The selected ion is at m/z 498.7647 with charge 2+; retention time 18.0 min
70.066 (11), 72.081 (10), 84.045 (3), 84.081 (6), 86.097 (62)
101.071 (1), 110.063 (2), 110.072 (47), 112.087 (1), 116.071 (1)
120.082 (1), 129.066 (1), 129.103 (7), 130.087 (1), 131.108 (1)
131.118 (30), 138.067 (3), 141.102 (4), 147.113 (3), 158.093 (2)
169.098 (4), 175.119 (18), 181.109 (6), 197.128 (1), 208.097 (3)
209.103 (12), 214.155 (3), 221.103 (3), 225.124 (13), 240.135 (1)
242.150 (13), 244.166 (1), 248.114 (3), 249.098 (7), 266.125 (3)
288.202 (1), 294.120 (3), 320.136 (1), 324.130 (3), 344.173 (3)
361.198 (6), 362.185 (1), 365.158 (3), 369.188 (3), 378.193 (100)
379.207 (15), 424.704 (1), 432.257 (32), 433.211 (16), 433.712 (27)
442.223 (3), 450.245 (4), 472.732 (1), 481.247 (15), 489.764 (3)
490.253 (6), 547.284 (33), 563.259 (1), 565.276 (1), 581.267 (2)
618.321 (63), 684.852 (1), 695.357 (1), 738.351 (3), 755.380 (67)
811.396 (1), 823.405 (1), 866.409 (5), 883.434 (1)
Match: LQHADGSIR (very strong)
Chemical formula: C41H69N15O14; Theoretical neutral mass: 995.5148 Da; Bond coverage: 7 of 8; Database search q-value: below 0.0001; Precursor neutral mass: 995.515 Da
Assigned peaks:
  84.045 Imm-Q-NH3
  86.097 Imm-L/I
  101.071 Imm-Q
  110.072 Imm-H
  112.087 Imm-R-NH3
  158.093 y1-NH3
  175.119 y1
  181.109 int. HA-CO
  209.103 int. HA
  214.155 a2
  225.124 b2-NH3
  242.150 b2
  266.125 int. QH
  288.202 y2
  324.130 int. HAD
  361.198 b3-H2O
  362.185 b3-NH3
  369.188 y7-H2O^2+
  378.193 y7^2+
  379.207 b3
  432.257 y4
  433.712 y8-NH3^2+
  442.223 y8^2+
  450.245 b4
  489.764 precursor-H2O^2+
  490.253 precursor-NH3^2+
  547.284 y5
  565.276 b5
  618.321 y6
  738.351 y7-NH3
  755.380 y7
  866.409 y8-NH3
  883.434 y8

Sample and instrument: Organism of origin: Burkholderia sp. H5.7(2011). The sample: strain: SRS-46; genome: SAMN08567954; material: cells; treatment: untreated (no uranium); dose: 0 µM uranium; time: 1 day; medium: 4 M medium with 0.04% yeast extract. Enzyme: trypsin. These spectra were measured on Q Exactive.